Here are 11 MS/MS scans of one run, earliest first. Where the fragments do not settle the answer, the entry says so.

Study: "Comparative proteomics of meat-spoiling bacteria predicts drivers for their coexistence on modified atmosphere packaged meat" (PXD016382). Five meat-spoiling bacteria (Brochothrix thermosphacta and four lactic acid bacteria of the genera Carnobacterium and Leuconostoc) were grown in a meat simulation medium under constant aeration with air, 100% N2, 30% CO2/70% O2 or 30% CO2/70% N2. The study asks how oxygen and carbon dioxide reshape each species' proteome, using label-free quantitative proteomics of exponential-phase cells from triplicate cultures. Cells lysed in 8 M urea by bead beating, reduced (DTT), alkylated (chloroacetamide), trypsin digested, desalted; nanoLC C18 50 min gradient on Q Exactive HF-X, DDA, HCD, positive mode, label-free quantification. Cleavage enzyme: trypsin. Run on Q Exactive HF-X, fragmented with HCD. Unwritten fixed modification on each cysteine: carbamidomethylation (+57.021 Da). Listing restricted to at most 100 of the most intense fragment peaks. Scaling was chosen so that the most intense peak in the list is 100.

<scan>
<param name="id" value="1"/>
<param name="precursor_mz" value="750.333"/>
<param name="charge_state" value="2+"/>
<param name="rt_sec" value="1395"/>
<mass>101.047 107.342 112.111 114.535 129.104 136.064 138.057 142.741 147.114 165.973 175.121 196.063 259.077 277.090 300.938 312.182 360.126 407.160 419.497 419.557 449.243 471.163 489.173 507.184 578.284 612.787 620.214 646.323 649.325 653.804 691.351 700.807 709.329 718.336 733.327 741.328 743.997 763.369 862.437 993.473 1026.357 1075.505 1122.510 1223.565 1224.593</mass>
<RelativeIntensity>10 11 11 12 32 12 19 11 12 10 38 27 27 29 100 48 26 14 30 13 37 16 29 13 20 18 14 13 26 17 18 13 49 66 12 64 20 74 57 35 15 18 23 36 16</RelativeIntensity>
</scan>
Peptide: EM[+15.9949]TEMVNAEHHR [near certain, 99%]
Formula: C59H94N20O22S2
Share of listed intensity explained: 55%
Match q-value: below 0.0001
Explained peaks: 763.369: y6, 718.336: parent-CH4SO++, 741.328: parent-H2O++, 862.437: y7, 312.182: y2, 175.121: y1, 449.243: y3, 1223.565: y10, 993.473: y8, 277.090: b2, 489.173: b4-H2O, 259.077: b2-H2O, 649.325: y5, 360.126: b3-H2O, 1122.510: y9, 578.284: y4, 620.214: b5-H2O, 507.184: b4

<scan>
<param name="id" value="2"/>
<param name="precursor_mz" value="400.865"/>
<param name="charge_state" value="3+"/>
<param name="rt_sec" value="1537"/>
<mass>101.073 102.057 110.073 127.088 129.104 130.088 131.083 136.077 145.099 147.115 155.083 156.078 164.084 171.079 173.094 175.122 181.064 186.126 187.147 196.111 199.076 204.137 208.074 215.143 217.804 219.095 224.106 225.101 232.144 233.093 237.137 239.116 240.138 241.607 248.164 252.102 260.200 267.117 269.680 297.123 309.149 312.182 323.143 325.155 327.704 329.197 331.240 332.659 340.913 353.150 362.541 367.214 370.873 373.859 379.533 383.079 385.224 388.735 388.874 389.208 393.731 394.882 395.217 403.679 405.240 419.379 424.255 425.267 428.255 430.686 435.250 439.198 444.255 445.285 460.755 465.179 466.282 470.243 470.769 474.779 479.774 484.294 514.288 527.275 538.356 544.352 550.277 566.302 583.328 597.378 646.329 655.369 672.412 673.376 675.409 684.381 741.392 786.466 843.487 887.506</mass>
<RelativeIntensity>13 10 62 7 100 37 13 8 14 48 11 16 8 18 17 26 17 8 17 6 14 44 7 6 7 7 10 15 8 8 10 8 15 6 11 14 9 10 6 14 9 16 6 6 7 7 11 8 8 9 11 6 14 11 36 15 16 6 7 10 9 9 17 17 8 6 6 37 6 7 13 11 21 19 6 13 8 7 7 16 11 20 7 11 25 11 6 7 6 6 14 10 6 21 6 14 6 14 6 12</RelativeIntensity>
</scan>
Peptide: M[+15.9949]DEHQVNALK [near certain, 99%]
Formula: C49H81N15O18S
Share of listed intensity explained: 31%
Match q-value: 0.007
Explained peaks: 129.104: y1-H2O, 110.073: immonium H, 147.115: y1, 130.088: y1-NH3, 379.533: parent-CH4SO+++, 445.285: y4, 199.076: b2-CH4SO, 465.179: b4-CH4SO, 101.073: immonium Q, 527.275: y9++, 544.352: y5, 331.240: y3, 102.057: immonium E, 260.200: y2, 405.240: y7++, 428.255: y4-NH3, 460.755: y8-H2O++, 672.412: y6

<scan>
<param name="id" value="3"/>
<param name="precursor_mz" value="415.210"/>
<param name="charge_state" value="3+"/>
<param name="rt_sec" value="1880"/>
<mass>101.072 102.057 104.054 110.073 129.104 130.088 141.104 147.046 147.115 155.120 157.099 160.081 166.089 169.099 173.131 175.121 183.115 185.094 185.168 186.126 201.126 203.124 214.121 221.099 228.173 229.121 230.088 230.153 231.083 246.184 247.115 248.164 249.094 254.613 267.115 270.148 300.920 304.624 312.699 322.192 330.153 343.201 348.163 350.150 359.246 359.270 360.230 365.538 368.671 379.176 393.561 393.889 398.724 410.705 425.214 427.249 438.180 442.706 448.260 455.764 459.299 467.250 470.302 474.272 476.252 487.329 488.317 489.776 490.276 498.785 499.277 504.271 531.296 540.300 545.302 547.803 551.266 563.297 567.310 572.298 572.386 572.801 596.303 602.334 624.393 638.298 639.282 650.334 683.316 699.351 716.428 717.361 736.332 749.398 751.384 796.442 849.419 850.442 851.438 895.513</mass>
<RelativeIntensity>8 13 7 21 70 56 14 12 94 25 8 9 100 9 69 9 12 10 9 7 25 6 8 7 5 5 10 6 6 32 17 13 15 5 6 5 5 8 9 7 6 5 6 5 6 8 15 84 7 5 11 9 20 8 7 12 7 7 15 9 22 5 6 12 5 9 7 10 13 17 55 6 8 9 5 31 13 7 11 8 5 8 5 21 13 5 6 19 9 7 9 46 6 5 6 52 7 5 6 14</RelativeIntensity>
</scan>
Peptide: M[+15.9949]EHEELVNVK [near certain, 99%]
Formula: C52H86N14O19S
Share of listed intensity explained: 24%
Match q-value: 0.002
Source protein: DUF1129 domain-containing protein (MX635_09080, A0AAW8R9U6)
Explained peaks: 147.115: y1, 129.104: y1-H2O, 130.088: y1-NH3, 246.184: y2, 459.299: y4, 110.073: immonium H, 249.094: a2, 360.230: y3, 102.057: immonium E, 104.054: immonium M, 230.153: y4++, 228.173: y2-H2O, 350.150: b3-CH4SO, 343.201: y3-NH3, 572.386: y5
Probable co-eluting peptide: VM[+15.9949]TVGDHQLVK/3 at m/z 414.89, with 247.115: b2, 348.163: b3, 359.270: y3, 487.329: y4, 624.393: y5, 796.442: y7, 895.513: y8

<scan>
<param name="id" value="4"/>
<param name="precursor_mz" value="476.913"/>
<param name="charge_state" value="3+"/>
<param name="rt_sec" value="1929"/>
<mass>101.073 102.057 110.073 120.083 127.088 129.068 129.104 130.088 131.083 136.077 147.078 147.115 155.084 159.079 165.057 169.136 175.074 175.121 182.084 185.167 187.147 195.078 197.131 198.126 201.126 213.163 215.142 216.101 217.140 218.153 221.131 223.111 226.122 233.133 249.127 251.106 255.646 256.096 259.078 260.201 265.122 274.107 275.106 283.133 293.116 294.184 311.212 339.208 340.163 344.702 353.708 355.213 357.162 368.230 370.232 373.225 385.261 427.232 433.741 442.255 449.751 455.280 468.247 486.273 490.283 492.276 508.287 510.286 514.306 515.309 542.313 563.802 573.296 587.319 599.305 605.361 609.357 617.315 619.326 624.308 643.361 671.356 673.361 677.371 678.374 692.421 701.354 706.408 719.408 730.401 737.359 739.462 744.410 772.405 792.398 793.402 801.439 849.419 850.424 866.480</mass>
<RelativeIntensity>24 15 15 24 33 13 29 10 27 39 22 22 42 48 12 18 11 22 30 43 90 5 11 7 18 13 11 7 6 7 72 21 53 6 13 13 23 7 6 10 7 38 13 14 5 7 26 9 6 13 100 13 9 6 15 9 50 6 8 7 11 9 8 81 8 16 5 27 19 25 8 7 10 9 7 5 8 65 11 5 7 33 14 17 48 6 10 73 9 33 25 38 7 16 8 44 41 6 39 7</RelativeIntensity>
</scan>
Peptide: SSQM[+15.9949]LFNIHHAK [very likely, 90%]
Formula: C62H97N19O18S
Share of listed intensity explained: 14%
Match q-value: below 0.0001
Source protein: Alpha-glycerophosphate oxidase (CKN69_02140, A0A7Z8D185)
Explained peaks: 671.356: y11++, 129.104: y1-H2O, 120.083: immonium F, 101.073: immonium Q, 147.115: y1, 147.078: a2, 201.126: y2-NH3, 492.276: y4, 110.073: immonium H, 355.213: y3, 619.326: y10-NH3++, 175.074: b2, 130.088: y1-NH3, 719.408: y6, 490.283: y8++, 433.741: y7++, 866.480: y7, 563.802: y9++, 218.153: y2, 605.361: y5
Probable co-eluting peptide: TGDYEPIR/2 at m/z 475.74, with 159.079: b2, 175.121: y1, 274.107: b3, 385.261: y3, 514.306: y4, 677.371: y5, 792.398: y6, 849.419: y7

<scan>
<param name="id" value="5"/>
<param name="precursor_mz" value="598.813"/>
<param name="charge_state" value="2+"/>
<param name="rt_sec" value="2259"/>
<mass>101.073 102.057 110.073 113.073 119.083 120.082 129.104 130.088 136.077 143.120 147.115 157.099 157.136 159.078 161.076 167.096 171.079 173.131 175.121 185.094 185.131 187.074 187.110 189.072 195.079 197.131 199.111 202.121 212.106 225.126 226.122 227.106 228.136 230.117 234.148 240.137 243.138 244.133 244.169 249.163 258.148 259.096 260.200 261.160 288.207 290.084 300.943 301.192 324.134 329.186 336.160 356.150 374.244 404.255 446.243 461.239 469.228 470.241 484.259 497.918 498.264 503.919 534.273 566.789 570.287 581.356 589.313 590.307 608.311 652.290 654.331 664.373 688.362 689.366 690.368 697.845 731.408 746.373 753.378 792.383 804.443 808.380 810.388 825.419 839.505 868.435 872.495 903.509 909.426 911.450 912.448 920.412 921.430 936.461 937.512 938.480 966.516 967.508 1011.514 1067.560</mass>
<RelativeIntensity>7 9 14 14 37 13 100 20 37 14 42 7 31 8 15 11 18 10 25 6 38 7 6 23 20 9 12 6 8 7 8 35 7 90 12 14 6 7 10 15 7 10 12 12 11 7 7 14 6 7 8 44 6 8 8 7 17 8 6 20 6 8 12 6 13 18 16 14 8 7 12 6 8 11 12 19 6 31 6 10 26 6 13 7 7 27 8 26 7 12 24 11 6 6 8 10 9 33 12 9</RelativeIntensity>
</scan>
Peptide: TQVGM[+15.9949]M[+15.9949]LGLSK [near certain, 99%]
Formula: C49H89N13O17S2
Share of listed intensity explained: 29%
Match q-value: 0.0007
Explained peaks: 129.104: y1-H2O, 230.117: b2, 147.115: y1, 967.508: y9, 868.435: y8, 804.443: y8-CH4SO, 903.509: y9-CH4SO, 130.088: y1-NH3, 301.192: a3, 234.148: y2, 212.106: b2-H2O, 404.255: y4, 329.186: b3, 101.073: immonium Q, 664.373: y6, 484.259: y9++, 202.121: a2

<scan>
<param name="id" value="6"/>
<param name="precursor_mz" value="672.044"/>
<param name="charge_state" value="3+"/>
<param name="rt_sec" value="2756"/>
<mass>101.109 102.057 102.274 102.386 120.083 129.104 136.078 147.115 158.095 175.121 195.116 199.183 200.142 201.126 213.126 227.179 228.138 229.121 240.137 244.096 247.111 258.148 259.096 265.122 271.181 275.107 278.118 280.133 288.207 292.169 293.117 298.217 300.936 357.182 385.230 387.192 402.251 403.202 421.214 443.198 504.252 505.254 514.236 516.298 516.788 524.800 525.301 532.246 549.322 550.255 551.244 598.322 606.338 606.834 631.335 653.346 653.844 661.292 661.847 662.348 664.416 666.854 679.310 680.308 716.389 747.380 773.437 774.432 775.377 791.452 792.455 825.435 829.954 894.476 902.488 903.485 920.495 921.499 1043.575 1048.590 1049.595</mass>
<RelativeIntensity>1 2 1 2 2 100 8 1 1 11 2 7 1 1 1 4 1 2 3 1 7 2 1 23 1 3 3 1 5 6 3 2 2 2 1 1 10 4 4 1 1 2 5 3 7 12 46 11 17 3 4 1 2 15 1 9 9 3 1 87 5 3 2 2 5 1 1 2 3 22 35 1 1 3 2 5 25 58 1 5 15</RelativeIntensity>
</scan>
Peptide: LIENIVAAM[+15.9949]SPVKDEQIK [very likely, 90%]
Formula: C88H152N22O29S
Share of listed intensity explained: 20%
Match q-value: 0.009
Explained peaks: 129.104: y1-H2O, 199.183: a2, 664.416: b6-H2O, 716.389: y13++, 227.179: b2, 894.476: y16++, 666.854: y12++, 102.057: immonium E, 829.954: y15++, 631.335: y11++, 147.115: y1, 101.109: immonium K
Probable co-eluting peptide: EYKEELFNLR/2 at m/z 670.86, with 175.121: y1, 288.207: y2, 293.117: b2, 402.251: y3, 421.214: b3, 549.322: y4, 550.255: b4, 791.452: y6, 920.495: y7, 1048.590: y8

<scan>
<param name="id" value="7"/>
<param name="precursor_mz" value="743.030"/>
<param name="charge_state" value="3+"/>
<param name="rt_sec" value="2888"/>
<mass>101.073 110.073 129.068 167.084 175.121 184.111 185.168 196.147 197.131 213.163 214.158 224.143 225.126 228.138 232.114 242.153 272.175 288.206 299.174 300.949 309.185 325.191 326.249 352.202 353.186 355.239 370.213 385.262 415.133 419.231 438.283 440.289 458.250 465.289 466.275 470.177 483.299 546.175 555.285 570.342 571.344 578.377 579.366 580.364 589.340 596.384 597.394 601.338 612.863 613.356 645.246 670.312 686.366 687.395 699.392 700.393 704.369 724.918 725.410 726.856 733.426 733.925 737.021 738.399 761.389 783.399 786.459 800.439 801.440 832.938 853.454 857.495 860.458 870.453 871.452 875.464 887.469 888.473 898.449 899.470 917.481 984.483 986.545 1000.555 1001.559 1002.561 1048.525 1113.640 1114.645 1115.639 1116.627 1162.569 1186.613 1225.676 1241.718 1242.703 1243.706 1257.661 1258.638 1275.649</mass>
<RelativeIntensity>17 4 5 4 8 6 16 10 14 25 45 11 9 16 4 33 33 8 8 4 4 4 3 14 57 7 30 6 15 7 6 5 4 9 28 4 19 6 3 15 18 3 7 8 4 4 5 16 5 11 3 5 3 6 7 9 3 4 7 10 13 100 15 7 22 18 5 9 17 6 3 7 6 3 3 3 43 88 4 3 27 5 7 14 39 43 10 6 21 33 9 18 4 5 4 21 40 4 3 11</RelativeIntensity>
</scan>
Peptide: QMGDMVIIDDYAHHPSEIR [very likely, 90%]
Formula: C95H147N27O31S2
Share of listed intensity explained: 12%
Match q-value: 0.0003
Source protein: UDP-N-acetylmuramate--L-alanine ligase (murC, A0AAW8RB66)
Explained peaks: 783.399: y13++, 101.073: a1, 601.338: y5, 737.021: parent-H2O+++, 415.133: b4-NH3, 726.856: y12++, 175.121: y1, 288.206: y2, 738.399: y6, 832.938: y14++, 546.175: b5-NH3, 984.483: y17++, 670.312: y11++, 898.449: y15++, 110.073: immonium H, 232.114: a2, 555.285: y9++, 645.246: b6-NH3, 875.464: y7
Probable co-eluting peptide: QIQLISTEGQIPR/2 at m/z 741.93, with 242.153: b2, 272.175: y2, 370.213: b3, 385.262: y3, 483.299: b4, 570.342: y5, 596.384: b5, 699.392: y6, 800.439: y7, 887.469: y8, 1000.555: y9, 1113.640: y10

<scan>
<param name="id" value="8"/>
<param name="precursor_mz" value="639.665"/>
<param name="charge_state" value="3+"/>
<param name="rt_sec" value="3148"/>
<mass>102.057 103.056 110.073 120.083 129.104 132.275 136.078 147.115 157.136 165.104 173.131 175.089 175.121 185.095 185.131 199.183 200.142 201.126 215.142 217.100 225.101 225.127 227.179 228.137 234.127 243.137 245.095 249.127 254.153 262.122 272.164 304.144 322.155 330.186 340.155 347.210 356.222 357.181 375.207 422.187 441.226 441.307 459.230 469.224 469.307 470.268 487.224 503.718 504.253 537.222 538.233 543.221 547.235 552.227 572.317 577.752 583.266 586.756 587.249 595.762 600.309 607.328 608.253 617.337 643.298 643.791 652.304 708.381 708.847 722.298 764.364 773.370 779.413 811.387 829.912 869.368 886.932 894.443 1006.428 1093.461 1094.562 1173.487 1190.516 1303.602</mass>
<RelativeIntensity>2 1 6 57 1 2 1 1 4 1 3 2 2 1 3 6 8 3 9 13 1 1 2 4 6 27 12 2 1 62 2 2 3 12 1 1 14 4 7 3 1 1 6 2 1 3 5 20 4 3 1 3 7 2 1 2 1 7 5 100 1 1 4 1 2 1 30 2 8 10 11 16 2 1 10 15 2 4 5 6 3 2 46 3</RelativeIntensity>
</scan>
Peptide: HLGM[+15.9949]LDQFGNEALSQLK [toss-up, 45%]
Explained peaks: 120.083: immonium F, 110.073: immonium H, 894.443: b8-CH4SO, 811.387: b7, 147.115: y1

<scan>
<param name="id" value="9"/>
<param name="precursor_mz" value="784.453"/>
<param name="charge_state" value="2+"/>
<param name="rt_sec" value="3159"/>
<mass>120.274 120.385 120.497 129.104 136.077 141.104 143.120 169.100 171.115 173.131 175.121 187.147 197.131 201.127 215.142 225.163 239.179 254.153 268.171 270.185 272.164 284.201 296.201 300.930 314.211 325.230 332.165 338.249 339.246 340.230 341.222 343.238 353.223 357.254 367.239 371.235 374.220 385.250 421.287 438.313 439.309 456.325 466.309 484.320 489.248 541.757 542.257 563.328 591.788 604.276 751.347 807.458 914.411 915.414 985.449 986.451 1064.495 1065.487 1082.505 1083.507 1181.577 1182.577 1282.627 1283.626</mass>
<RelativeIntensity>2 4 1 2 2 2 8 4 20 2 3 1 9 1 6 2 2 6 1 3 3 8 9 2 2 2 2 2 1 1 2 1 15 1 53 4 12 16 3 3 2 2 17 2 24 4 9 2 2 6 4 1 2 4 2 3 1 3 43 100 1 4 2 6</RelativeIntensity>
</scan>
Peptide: no peptide assigned

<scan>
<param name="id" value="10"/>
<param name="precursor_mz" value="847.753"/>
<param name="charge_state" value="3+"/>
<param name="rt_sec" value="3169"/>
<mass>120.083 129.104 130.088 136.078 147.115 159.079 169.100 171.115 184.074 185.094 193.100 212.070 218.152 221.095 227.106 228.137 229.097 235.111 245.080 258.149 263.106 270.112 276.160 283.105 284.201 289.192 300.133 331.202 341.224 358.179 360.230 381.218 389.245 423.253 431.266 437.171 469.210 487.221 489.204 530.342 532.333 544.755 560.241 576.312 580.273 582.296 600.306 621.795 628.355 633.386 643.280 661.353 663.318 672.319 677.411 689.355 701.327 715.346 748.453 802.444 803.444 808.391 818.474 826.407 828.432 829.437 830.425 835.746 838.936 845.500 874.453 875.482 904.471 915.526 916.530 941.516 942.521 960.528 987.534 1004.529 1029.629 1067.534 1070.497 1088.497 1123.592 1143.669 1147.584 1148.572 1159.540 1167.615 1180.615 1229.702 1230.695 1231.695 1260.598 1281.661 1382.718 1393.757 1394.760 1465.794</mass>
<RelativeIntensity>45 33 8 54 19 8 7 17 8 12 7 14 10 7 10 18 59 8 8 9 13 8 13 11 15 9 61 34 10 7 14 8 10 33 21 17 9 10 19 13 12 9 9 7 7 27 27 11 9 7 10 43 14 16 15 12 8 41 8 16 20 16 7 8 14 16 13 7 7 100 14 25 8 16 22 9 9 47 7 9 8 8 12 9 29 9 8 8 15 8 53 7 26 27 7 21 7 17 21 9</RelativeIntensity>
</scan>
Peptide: EDGGKLPEFDATTGYDPAFVAAAAK [near certain, 99%]
Formula: C114H169N27O39
Share of listed intensity explained: 52%
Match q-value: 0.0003
Source protein: Foldase protein PrsA (prsA, A0AAW8RA13)
Explained peaks: 845.500: y9, 136.078: immonium Y, 1180.615: y12, 960.528: y10, 120.083: immonium F, 129.104: y1-H2O, 423.253: y9++, 1123.592: y11, 600.306: b6, 582.296: b6-H2O, 1281.661: y13, 431.266: y5, 489.204: internal PEFD, 147.115: y1, 171.115: internal VA, 437.171: internal TGYD, 672.319: b13-H2O++, 808.391: b8-H2O, 1159.540: b11, 677.411: y7, 360.230: y4, 530.342: y6, 263.106: internal FD, 1070.497: b10-H2O, 621.795: b12-H2O++, 487.221: b5, 227.106: internal PE, 218.152: y2, 469.210: b5-H2O, 942.521: y10-H2O, 1088.497: b10, 560.241: internal PEFDA, 544.755: b10++, 289.192: y3, 826.407: b8, 748.453: y8, 159.079: internal TG, 130.088: y1-NH3, 701.327: b14-NH3++, 245.080: b2, 235.111: b5-H2O++, 1382.718: y14, 193.100: internal GY-CO, 580.273: b11++, 1260.598: b12, 221.095: internal GY, 169.100: internal PA, 358.179: internal DGGK
Probable co-eluting peptide: NNAYSNLLLNDAIEK/2 at m/z 846.45, with 229.097: b2, 276.160: y2, 300.133: b3, 389.245: y3, 689.355: y6, 802.444: y7, 915.526: y8

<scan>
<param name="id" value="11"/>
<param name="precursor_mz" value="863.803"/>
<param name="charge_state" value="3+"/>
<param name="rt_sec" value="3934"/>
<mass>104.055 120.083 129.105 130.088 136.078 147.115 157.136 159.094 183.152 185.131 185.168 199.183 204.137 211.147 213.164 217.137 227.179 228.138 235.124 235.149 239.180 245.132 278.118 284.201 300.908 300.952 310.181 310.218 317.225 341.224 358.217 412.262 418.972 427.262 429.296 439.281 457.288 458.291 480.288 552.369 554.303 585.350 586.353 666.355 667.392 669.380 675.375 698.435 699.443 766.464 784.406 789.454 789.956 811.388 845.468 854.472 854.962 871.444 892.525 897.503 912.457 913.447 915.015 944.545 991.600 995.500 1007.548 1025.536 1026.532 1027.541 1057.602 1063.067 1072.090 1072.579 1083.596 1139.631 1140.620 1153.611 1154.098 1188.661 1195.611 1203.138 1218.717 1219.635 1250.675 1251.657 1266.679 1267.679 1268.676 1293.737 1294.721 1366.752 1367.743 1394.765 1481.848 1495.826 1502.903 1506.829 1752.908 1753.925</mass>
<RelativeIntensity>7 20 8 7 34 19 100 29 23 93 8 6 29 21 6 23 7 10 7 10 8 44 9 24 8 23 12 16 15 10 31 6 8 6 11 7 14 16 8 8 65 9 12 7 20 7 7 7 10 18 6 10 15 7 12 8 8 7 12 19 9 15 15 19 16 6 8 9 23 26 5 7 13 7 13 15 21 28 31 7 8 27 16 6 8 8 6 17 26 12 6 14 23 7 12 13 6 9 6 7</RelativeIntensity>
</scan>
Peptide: AIVYENAPHVTTPLWMVLPFYK [near certain, 99%]
Formula: C126H185N27O30S
Share of listed intensity explained: 47%
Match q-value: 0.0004
Explained peaks: 157.136: a2, 185.131: b2, 554.303: y4, 136.078: immonium Y, 358.217: internal LPF, 159.094: immonium W, 1153.611: y19++, 1203.138: y20++, 284.201: b3, 1140.620: b20++, 667.392: y5, 120.083: immonium F, 147.115: y1, 897.503: y7, 766.464: y6, 310.218: internal VLP, 915.015: y15++, 457.288: internal VLPF, 1495.826: y12, 1083.596: y8, 1293.737: y10, 310.181: y2, 1506.829: b14, 912.457: b16++, 1007.548: y17++, 129.105: y1-H2O, 1195.611: b11, 1250.675: y21-H2O++, 1063.067: y18-H2O++, 1394.765: y11, 104.055: immonium M, 130.088: y1-NH3, 995.500: b9